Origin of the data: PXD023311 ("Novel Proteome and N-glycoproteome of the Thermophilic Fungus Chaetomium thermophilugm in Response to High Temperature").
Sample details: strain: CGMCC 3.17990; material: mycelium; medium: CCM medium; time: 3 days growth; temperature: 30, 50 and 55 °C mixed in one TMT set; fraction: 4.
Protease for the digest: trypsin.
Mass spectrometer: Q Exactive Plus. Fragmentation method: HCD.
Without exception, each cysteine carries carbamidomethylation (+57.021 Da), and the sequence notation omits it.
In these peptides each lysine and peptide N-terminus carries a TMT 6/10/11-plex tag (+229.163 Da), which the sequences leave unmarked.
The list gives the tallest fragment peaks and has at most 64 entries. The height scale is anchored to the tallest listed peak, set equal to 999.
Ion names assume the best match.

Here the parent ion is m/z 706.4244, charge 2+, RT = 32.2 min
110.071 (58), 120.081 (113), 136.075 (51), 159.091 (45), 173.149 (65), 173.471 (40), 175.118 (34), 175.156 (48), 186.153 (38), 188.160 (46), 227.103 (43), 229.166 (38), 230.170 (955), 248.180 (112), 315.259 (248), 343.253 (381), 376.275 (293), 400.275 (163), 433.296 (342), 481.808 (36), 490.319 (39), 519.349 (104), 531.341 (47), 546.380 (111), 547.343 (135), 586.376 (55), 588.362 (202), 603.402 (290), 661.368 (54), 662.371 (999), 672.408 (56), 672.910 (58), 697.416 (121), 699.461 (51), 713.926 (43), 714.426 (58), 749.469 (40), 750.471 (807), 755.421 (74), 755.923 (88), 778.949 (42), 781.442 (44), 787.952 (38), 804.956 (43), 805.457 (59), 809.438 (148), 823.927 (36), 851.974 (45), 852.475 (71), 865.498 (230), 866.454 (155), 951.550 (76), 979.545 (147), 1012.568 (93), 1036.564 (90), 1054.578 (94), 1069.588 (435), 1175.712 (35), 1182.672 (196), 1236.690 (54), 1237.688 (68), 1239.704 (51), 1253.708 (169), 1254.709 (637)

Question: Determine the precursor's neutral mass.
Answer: Neutral mass = 2 × (m/z − 1.00728) = 1410.834 Da.

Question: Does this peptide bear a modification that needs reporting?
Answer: No modification to report.

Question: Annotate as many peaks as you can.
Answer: 376.28 = y1 +K, 433.30 = y2 +G, 546.38 = y3 +L, 603.40 = y4 +G, 750.47 = y5 +F, 865.50 = y6 +D, 1012.57 = y7 +F, 1069.59 = y8 +G, 343.25 = b1 +L, 400.28 = b2 +G, 547.34 = b3 +F, 662.37 = b4 +D, 809.44 = b5 +F, 866.45 = b6 +G, 979.55 = b7 +L, 1036.56 = b8 +G, 586.38 = y4-NH3, 315.26 = a1, 519.35 = a3, 781.44 = a5, 951.55 = a7, 697.42 = p-H2O++, 120.08 = F immonium, 230.17 = intact tag

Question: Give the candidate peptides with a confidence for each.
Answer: LGFDFGLGK
Reliability: 0.90
Competing matches: none found

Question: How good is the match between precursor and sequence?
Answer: Theoretical m/z = 706.4211, thus error = +4.6 ppm.

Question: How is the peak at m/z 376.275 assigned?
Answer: The ion observed at m/z 376.275 is y1. It represents the last residue (K), charge 1+.